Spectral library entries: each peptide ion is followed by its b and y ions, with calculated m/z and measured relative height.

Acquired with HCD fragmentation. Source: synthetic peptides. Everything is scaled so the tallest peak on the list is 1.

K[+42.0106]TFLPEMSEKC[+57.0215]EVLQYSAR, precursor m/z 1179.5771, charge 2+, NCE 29
175.119: 0.050 "y1"
246.156: 0.020 "y2"
272.160: 0.350 "b2"
333.188: 0.090 "y3"
419.229: 1.000 "b3"
496.251: 0.110 "y4"
532.313: 0.170 "b4"
624.310: 0.120 "y5"
737.394: 0.160 "y6"
800.877: 0.060 "y13++"
836.462: 0.100 "y7"
889.449: 0.020 "b7"
913.924: 0.750 "y15++"
965.505: 0.070 "y8"
970.466: 0.180 "y16++"
1044.000: 0.100 "y17++"
1094.524: 0.050 "y18++"
1125.536: 0.200 "y9"
1253.631: 0.150 "y10"
1382.673: 0.090 "y11"
1469.705: 0.150 "y12"
1600.746: 0.090 "y13"
1621.760: 0.020 "b13"
1729.788: 0.020 "y14"
1826.841: 0.510 "y15"
1939.925: 0.020 "y16"

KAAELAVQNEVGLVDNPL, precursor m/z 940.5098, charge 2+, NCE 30
229.155: 1.000 "y2"
271.176: 0.010 "b3"
343.198: 0.080 "y3"
400.219: 0.020 "b4"
458.225: 0.030 "y4"
463.259: 0.010 "b9++"
513.303: 0.060 "b5"
527.780: 0.060 "b10++"
557.293: 0.010 "y5"
584.340: 0.100 "b6"
605.825: 0.070 "b12++"
662.367: 0.030 "b13++"
683.409: 0.160 "b7"
727.398: 0.030 "y7"
811.467: 0.080 "b8"
826.467: 0.010 "y8"
925.510: 0.030 "b9"
1054.553: 0.080 "b10"
1153.621: 0.090 "b11"
1210.643: 0.070 "b12"
1323.727: 0.050 "b13"
1422.795: 0.020 "b14"
1537.822: 0.020 "b15"
1651.865: 0.020 "b16"

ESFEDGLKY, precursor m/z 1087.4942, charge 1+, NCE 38
182.081: 0.020 "y1"
217.082: 0.340 "b2"
310.176: 1.000 "y2"
364.150: 0.250 "b3"
423.260: 0.040 "y3"
480.282: 0.140 "y4"
493.193: 0.100 "b4"
595.309: 0.070 "y5"
608.220: 0.030 "b5"
665.241: 0.040 "b6"
724.351: 0.040 "y6"

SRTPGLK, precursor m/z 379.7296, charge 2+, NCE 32
147.113: 0.510 "y1"
244.140: 0.110 "b2"
250.135: 0.030 "b5++"
260.197: 0.070 "y2"
317.218: 0.020 "y3"
345.188: 0.150 "b3"
414.271: 0.060 "y4"
499.262: 1.000 "b5"
515.319: 0.040 "y5"
612.346: 0.370 "b6"

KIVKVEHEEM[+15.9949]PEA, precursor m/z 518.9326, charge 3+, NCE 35
219.098: 0.010 "y2"
242.186: 0.040 "b2"
316.150: 0.150 "y3"
341.255: 0.040 "b3"
417.763: 0.020 "b7++"
469.350: 0.010 "b4"
482.285: 0.080 "b8++"
546.806: 0.490 "b9++"
568.418: 0.020 "b5"
620.324: 1.000 "b10++"
668.850: 0.020 "b11++"
733.371: 0.050 "b12++"
834.520: 0.030 "b7"
1092.605: 0.010 "b9"

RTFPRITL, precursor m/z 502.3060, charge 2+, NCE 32
132.102: 0.560 "y1"
233.150: 0.720 "y2"
258.156: 0.080 "b2"
300.197: 0.240 "y5++"
329.693: 1.000 "b5++"
386.235: 0.080 "b6++"
405.224: 0.600 "b3"
424.255: 0.200 "y7++"
436.759: 0.520 "b7++"
599.388: 0.360 "y5"
746.456: 0.440 "y6"
847.504: 0.800 "y7"

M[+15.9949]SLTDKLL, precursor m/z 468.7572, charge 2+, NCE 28
132.102: 1.000 "y1"
235.075: 0.680 "b2"
245.186: 0.320 "y2"
348.159: 0.350 "b3"
449.206: 0.140 "b4"
488.308: 0.170 "y4"
564.233: 0.110 "b5"
589.356: 0.750 "y5"
692.328: 0.290 "b6"
702.440: 0.440 "y6"
789.472: 0.320 "y7"
805.412: 0.400 "b7"

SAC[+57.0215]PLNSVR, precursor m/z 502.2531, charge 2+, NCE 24
159.076: 0.080 "b2"
175.119: 0.020 "y1"
319.107: 0.260 "b3"
343.203: 0.090 "y6++"
361.219: 0.030 "y3"
423.219: 0.870 "y7++"
475.262: 0.060 "y4"
588.346: 0.040 "y5"
685.399: 1.000 "y6"
845.430: 0.120 "y7"